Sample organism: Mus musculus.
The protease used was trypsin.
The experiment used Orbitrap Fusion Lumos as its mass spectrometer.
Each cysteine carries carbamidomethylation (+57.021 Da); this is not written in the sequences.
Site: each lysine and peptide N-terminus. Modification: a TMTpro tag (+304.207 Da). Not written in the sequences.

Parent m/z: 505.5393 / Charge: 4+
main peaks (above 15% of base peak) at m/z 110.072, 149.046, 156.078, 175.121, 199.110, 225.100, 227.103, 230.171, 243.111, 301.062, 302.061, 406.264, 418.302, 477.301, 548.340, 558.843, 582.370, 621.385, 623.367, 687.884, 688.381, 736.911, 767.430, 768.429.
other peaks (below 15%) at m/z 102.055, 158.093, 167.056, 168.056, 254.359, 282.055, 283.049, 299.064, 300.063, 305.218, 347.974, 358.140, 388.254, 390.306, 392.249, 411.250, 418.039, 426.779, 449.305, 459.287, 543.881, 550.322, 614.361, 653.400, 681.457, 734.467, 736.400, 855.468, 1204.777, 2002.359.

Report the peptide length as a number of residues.
15 amino acid residues.

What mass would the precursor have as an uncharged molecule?
2018.128 Da, from (m/z − 1.00728) × 4.

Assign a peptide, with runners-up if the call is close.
{"TAAPEEPERLPLHVR": "confident, 99%"}

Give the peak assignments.
175.121 -> y1, 411.250 -> y3, 621.385 -> y5, 734.467 -> y6, 558.843 -> y9^2, 623.367 -> y10^2, 687.884 -> y11^2, 736.400 -> y12^2, 406.264 -> b1, 477.301 -> b2, 548.340 -> b3, 158.093 -> y1-17, 550.322 -> y9-17^2, 614.361 -> y10-18^2, 459.287 -> b2-18, 449.305 -> a2, 199.110 -> internal-PE-28, 227.103 -> internal-PE, 102.055 -> imm E, 110.072 -> imm H, 305.218 -> intact tag, 688.381 -> y11^2+i